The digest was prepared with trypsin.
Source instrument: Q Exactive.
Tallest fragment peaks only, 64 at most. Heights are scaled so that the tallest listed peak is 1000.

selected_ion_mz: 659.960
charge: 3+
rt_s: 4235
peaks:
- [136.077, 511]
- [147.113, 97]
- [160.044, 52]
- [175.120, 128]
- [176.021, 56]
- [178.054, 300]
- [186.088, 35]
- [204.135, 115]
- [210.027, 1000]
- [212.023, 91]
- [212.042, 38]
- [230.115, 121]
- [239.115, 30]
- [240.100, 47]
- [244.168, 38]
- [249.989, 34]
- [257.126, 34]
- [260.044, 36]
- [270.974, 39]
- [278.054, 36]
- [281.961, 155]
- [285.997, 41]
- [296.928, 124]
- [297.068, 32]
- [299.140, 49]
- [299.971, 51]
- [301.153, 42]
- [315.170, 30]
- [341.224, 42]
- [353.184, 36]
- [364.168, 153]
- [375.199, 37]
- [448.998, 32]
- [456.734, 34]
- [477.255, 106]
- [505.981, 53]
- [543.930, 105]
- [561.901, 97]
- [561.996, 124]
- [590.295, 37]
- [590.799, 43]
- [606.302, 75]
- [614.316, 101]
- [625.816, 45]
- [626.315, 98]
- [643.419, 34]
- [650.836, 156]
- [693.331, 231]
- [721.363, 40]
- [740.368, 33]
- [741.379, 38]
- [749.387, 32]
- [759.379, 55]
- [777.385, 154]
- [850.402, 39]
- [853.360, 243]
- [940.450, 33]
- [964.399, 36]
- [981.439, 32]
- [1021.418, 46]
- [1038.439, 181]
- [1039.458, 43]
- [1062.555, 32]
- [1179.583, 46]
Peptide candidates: {"ADKEGLYYGQC(+57.02)SELC(+57.02)GK": "firm"}
Mods: carbamidomethylation on C11 and carbamidomethylation on C15 | Theoretical neutral mass: 1976.8608 Da | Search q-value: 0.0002 | Precursor neutral mass: 1976.858 Da
Peak assignments: 136.08 -> immonium Y | 147.11 -> y1 | 204.14 -> y2 | 315.17 -> b3 | 364.17 -> y3 | 477.26 -> y4 | 606.30 -> y5 | 614.32 -> b6 | 693.33 -> y6 | 749.39 -> a7 | 759.38 -> b7-H2O | 777.39 -> b7 | 853.36 -> y7 | 940.45 -> b8 | 964.40 -> y8-NH3 | 981.44 -> y8 | 1021.42 -> y9-NH3 | 1038.44 -> y9